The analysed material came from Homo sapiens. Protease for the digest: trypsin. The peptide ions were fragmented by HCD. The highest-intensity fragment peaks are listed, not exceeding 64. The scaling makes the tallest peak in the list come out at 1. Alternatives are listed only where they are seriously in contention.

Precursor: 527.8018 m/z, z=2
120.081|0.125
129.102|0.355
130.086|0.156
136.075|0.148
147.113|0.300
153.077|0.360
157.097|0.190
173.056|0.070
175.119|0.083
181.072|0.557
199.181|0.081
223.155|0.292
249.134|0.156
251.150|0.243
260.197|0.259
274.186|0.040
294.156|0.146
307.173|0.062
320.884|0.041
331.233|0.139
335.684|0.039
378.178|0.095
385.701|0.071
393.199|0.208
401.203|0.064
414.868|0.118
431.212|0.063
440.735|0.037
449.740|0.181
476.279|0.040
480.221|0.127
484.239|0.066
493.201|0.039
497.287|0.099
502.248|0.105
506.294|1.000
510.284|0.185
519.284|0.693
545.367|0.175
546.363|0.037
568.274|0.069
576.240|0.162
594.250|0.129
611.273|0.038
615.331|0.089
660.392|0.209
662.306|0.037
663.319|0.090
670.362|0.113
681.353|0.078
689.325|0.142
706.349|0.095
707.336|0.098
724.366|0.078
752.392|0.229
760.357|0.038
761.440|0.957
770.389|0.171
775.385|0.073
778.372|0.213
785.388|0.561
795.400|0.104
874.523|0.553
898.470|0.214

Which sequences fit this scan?
[Carbamyl]-HITDTLALK
Confidence: 90%

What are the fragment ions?
129.102: y1-H2O, 130.086: y1-NH3, 147.113: y1, 153.077: a1, 181.072: b1, 260.197: y2, 294.156: b2, 331.233: y3, 401.203: int DTLA, 431.212: int ITDT, 519.284: p-NH3++, 545.367: y5, 611.273: b5, 660.392: y6, 706.349: b6-H2O, 724.366: b6, 761.440: y7, 795.400: b7, 874.523: y8

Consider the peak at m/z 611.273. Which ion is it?
m/z 611.273 is labelled b5, which refers to the first 5 residues (HITDT), charge 1+.

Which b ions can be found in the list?
b1, b2, b5, b6 and b7.

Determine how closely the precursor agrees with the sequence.
The m/z calculates to 527.7982, so the error is +6.8 ppm.

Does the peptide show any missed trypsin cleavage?
Missed cleavages: none.